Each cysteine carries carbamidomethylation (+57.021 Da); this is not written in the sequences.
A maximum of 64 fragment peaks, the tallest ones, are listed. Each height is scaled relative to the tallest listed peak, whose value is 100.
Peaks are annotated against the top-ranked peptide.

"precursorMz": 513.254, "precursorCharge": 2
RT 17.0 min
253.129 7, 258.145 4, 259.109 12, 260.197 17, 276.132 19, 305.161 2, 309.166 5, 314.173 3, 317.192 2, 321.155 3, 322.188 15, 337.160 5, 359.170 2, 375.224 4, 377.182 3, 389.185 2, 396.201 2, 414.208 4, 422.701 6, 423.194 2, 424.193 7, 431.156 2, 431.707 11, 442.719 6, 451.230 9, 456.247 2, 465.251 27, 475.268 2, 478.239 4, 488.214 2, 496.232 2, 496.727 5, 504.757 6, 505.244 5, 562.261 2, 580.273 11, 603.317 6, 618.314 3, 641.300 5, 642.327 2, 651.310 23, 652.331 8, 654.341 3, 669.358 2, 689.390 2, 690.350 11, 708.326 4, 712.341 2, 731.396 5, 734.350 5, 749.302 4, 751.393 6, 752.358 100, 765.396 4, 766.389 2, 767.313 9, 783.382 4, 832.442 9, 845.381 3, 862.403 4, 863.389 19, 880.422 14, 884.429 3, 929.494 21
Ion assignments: 712.341 = y6+, 783.382 = y7+, 314.173 = b3+, 651.310 = b6+, 496.232 = b5-H2O+
Potential peptides:
1) LEAEAHAER | 0.50
Probable co-eluting peptide: FQTAEEFR [z=2] - 276.132 = b2+, 322.188 = y2+, 377.182 = b3+, 451.230 = y3+, 580.273 = y4+, 752.358 = y6+, 880.422 = y7+

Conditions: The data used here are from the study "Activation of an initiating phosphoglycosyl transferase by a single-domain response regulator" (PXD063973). Sample source (organism): Myxococcus xanthus DK 1622. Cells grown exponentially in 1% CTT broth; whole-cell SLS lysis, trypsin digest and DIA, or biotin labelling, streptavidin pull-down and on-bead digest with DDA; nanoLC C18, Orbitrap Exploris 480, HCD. Sample conditions: strain: DK1622 background; material: cells. Digestion enzyme: trypsin. MS2 spectra: HCD, acquired on Orbitrap Exploris 480.